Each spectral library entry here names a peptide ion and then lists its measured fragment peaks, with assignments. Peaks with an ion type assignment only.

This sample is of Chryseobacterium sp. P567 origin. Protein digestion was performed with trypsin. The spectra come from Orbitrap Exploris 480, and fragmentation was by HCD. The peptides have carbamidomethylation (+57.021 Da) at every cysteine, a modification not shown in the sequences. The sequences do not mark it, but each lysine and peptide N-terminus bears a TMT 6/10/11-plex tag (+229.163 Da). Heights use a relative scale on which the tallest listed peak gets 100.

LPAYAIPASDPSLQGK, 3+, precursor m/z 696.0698
136.076   14 Imm-Y
141.102   14 internal PA-28
157.097   4 internal PS-28
159.076   2 internal AS
167.081   8 internal PS-18
169.097   21 internal PA
173.128   2 internal SL-28
185.092   10 internal PS
201.123   3 internal SL
230.170   30 whole tag
238.118   2 internal PAS-18
242.150   2 internal LQ
256.129   9 internal PAS
280.166   4 internal PSL-18
281.184   2 y3^2
282.108   4 internal SDP-18
298.176   3 internal PSL
300.119   3 internal SDP
315.259   8 a1
343.254   34 b1
371.156   33 internal PASD
376.276   25 y1
403.198   8 internal PAYA
421.254   2 y6-17^2
426.235   5 internal PSLQ
429.766   15 y6^2
433.297   57 y2
440.308   2 b2
511.344   17 b3
516.283   3 internal PAYAI
543.342   3 y3-18
544.328   8 y3-17
555.241   2 internal PASDPS
561.355   43 y3
614.840   5 y10^2
646.412   7 a4
674.412   36 b4
717.449   8 a5
744.446   4 y5-17
745.444   92 b5
761.471   13 y5
830.532   8 a6
840.516   3 b6-18
841.504   3 y6-17
858.525   100 b6
973.549   4 y7
1026.620   2 b8
1060.584   5 y8
1131.621   3 y9
1210.668   2 b10-18
1211.669   2 b10-18 isotope
1228.674   17 b10
Probability: 99%

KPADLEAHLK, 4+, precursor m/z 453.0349
110.071   100 Imm-H
159.076   2 internal AD-28
181.108   4 internal AH-28
187.071   10 internal AD
209.103   7 internal AH
223.155   4 internal HL-28
230.170   35 whole tag
251.150   3 internal HL
284.124   4 internal PAD
294.217   8 b1^2
313.713   19 y3^2
349.231   6 y4^2
359.249   2 y1-17
376.276   70 y1
435.776   61 b4^2
440.928   3 b8^3
470.294   3 y6^2
489.360   61 y2
492.318   18 b5^2
556.839   73 b6^2
587.427   5 b1
592.358   41 b7^2
611.853   2 y9^2
626.418   10 y3
697.456   4 y4
1112.665   2 b6
1183.705   2 b7
Probability: 99%

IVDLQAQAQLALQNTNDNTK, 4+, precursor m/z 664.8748
157.133   8 internal LA-28
172.108   4 internal QA-28
185.128   9 internal LA
198.087   4 internal NT-18
200.103   39 internal QA
214.155   5 internal LQ-28
216.098   8 internal NT
230.077   3 internal ND
230.170   23 whole tag
242.150   21 internal LQ
243.109   6 internal QN
271.140   6 internal AQA
313.187   19 internal LQA
315.260   4 a1
328.161   8 internal QAQ
343.254   12 b1
356.193   3 internal LQN
376.276   53 y1
384.224   6 internal AQLA
442.323   11 b2
459.314   4 y2-18
477.324   25 y2
557.349   100 b3
573.289   5 y8-18^2
573.355   5 y3-18
574.338   6 y3-17
591.366   27 y3
670.433   55 b4
688.382   4 y4-18
689.369   4 y4-17
706.392   23 y4
770.497   6 a5
798.491   57 b5
802.425   3 y5-18
803.412   8 y5-17
820.435   20 y5
852.506   3 b6-17
869.527   31 b6
903.472   3 y6-18
904.460   5 y6-17
921.482   10 y6
997.588   13 b7
1017.517   5 y7-18
1018.504   13 y7-17
1035.525   16 y7
1068.627   8 b8
1146.558   7 y8-17
1163.584   5 y8
1196.681   4 b9
1259.647   3 y9-17
1276.664   4 y9
Probability: 99%